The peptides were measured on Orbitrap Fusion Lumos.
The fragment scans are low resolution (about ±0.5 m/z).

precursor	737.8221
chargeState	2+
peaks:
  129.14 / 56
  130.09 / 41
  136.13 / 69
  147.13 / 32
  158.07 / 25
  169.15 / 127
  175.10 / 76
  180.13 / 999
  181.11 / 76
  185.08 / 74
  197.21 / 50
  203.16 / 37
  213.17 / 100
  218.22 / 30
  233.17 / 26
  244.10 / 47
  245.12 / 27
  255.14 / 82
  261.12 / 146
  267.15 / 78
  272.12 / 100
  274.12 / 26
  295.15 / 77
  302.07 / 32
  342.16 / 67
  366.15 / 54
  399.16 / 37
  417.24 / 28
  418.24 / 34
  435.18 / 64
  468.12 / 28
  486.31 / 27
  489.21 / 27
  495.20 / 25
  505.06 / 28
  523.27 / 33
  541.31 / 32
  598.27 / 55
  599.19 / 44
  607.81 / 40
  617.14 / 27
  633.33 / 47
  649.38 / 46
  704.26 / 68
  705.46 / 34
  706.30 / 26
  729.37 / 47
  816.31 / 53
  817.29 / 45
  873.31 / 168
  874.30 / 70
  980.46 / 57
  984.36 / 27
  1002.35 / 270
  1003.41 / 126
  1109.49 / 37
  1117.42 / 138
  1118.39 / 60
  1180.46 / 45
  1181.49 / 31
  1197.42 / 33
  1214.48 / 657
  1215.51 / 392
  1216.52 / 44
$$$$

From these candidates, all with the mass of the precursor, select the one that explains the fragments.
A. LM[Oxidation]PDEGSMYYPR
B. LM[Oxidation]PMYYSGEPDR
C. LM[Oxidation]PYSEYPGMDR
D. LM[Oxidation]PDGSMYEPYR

A, LM[Oxidation]PDEGSMYYPR. Totals of matched b and y ions: 12 for A, 6 for B, 5 for C and 8 for D.

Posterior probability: 99%
Fragment assignments: y10 (1214.48), y10 M+1 (1215.51), y8 (1002.35), y7 (873.31), b2 (261.12), y9 (1117.42), y8 M+1 (1003.41), y2 (272.12), y2-17 (255.14), y1 (175.10), y7 M+1 (874.30), imm Y (136.13), y3 (435.18), y9 M+1 (1118.39), y4 (598.27), y6 (816.31), y10^2+ (607.81), y3-17 (418.24), y10-17 (1197.42), y3-18 (417.24), y8-18 (984.36), a2 (233.17), y1-17 (158.07)